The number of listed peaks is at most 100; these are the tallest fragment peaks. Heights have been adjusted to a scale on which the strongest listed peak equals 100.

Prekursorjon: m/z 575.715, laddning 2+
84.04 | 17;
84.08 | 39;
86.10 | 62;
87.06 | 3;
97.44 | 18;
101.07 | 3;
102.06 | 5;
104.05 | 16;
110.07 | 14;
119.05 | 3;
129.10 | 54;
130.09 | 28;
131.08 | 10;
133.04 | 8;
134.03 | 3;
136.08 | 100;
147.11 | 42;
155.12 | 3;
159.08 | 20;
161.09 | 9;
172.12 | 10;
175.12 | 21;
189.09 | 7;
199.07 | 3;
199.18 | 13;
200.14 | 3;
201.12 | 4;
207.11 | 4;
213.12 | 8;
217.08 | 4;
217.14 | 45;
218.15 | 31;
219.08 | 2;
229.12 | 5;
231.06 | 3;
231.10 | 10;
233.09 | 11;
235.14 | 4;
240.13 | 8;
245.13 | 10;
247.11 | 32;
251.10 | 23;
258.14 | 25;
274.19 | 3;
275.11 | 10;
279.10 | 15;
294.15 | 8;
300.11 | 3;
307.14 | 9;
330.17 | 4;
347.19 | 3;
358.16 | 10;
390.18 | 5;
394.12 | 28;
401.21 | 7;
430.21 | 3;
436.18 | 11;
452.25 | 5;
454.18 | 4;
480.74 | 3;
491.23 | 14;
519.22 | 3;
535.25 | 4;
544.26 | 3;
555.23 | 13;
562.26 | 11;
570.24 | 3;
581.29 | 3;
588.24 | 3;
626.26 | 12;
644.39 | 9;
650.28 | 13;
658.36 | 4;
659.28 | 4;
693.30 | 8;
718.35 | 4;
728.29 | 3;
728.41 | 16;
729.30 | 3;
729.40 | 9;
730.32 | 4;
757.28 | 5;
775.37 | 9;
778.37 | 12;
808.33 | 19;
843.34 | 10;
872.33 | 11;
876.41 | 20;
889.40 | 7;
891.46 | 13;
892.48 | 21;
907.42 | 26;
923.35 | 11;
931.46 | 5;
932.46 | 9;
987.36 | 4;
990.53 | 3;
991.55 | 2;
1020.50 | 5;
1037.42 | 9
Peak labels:
- 147.11: y1 +K
- 294.15: y2 +M[+15.9949]
- 454.18: y3 +C[+57.0215]
- 555.23: y4 +T
- 626.26: y5 +A
- 872.33: y7 +DM
- 987.36: y8 +D
- 279.10: b2 +YD
- 394.12: b3 +D
- 129.10: y1-18
- 130.09: y1-17
- 390.18: y3-64
- 491.23: y4-64
- 562.26: y5-64
- 693.30: y6-64
- 808.33: y7-64
- 251.10: a2
- 84.08: immonium K-17
- 104.05: immonium M
- 133.04: immonium C(cam)
- 136.08: immonium Y
Top candidate: YDDMATC[+57.0215]M[+15.9949]K (prob. 99%)
Mods: carbamidomethylation on C7 and oxidation on M8
Matched intensity: 38%
Backbone bonds with an ion: 8 of 8
Organism: Mus musculus
Precursor neutral mass: 1149.415 Da
Residues the ladder does not order: none
Probable second peptide in the scan: MLEKDVC[+57.0215]EK/2 at m/z 576.27, with b2 245.13, y3 436.18, y4 535.25, y5 650.28, y6 778.37, y7 907.42, y8 1020.50

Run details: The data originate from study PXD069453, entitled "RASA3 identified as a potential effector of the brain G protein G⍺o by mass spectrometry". The analysed material came from Mus musculus. Recorded for this sample: material: whole brain lysate immunoprecipitate; treatment: control IgG IP; extract: gel plug in-gel tryptic digest. The peptides come from proteins digested with trypsin. MS2 spectra: HCD, acquired on Q Exactive Plus.